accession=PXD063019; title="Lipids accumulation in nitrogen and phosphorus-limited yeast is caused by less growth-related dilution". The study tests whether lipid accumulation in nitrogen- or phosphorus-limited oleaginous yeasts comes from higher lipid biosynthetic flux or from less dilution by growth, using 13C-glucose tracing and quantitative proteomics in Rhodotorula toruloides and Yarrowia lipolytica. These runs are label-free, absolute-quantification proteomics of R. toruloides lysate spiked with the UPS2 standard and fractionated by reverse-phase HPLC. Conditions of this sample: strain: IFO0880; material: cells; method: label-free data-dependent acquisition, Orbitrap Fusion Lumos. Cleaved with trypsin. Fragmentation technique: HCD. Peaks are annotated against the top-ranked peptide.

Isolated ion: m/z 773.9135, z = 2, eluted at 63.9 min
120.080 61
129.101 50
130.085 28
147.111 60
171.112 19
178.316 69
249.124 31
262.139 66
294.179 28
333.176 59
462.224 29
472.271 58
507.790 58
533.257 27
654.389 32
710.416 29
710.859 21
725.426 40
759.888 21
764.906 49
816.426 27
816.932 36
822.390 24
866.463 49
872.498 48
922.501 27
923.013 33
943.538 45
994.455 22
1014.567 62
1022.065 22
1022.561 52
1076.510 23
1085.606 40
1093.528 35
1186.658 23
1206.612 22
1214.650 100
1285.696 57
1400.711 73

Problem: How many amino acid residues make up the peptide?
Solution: Residue count: 15.

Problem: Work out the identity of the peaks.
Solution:
147.111 y1 +K
262.139 y2 +D
333.176 y3 +A
462.224 y4 +E
533.257 y5 +A
822.390 y8 +FAA
654.389 b6
725.426 b7 +A
872.498 b8 +F
943.538 b9 +A
472.271 b9^2
1014.567 b10 +A
507.790 b10^2
1085.606 b11 +A
1214.650 b12 +E
1285.696 b13 +A
1400.711 b14 +D
129.101 y1-H2O
130.085 y1-NH3
1186.658 a12
764.906 parent-H2O^2
120.080 F immonium

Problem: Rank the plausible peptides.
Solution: ARELLAAFAAAEADK, 0.99